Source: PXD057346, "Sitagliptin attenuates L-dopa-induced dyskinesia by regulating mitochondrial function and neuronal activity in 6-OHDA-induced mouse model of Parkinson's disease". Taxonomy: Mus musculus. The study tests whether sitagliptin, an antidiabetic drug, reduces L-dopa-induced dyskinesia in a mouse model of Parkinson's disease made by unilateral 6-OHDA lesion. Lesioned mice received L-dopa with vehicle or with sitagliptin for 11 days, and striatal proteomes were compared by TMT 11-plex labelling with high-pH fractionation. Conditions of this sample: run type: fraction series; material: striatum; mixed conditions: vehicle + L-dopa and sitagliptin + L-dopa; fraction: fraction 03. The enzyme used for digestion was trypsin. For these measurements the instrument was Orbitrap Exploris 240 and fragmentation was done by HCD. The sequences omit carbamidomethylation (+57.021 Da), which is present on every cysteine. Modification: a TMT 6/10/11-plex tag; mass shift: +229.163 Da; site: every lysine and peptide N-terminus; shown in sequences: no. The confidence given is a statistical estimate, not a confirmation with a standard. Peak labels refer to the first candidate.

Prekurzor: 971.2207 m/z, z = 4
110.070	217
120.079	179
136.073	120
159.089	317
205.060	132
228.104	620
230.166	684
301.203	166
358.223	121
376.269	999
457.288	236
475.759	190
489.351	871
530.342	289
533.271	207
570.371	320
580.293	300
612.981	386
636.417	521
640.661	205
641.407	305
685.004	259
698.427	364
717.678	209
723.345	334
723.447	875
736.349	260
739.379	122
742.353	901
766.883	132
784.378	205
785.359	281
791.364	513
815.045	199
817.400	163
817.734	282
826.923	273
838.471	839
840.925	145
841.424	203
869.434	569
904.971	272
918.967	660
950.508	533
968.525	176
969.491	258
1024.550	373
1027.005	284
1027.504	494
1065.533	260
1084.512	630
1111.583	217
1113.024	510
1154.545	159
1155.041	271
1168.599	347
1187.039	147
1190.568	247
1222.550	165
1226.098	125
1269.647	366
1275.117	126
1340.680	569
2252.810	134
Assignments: 376.269 = y1, 489.351 = y2, 636.417 = y3, 723.447 = y4, 838.471 = y5, 1024.550 = y6, 1111.583 = y7, 1168.599 = y8, 1269.647 = y9, 1340.680 = y10, 301.203 = b1, 358.223 = b2, 457.288 = b3, 570.371 = b4, 641.407 = b5, 698.427 = b6, 950.508 = b8, 475.759 = b8++, 1065.533 = b9, 533.271 = b9++, 784.378 = b13++, 840.925 = b14++, 869.434 = b15++, 918.967 = b16++, 612.981 = b16+++, 969.491 = b17++, 1027.005 = b18++, 685.004 = b18+++, 1084.512 = b19++, 723.345 = b19+++, 1113.024 = b20++, 742.353 = b20+++, 791.364 = b21+++, 815.045 = b22+++, 205.060 = internal GM(ox), 110.070 = Imm-H, 120.079 = Imm-F, 159.089 = Imm-W, 230.166 = intact tag, 841.424 = b14++ M+1, 1027.504 = b18++ M+1
Suggested sequence: AGVLAGHDN(deam)RVSCLGVTDDGM(ox)AVATGSWDSFLK
Est. probability: 0.99
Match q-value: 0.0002; Neutral mass: 3880.854 Da; Order not shown by the fragments: H7-D8, R10-C13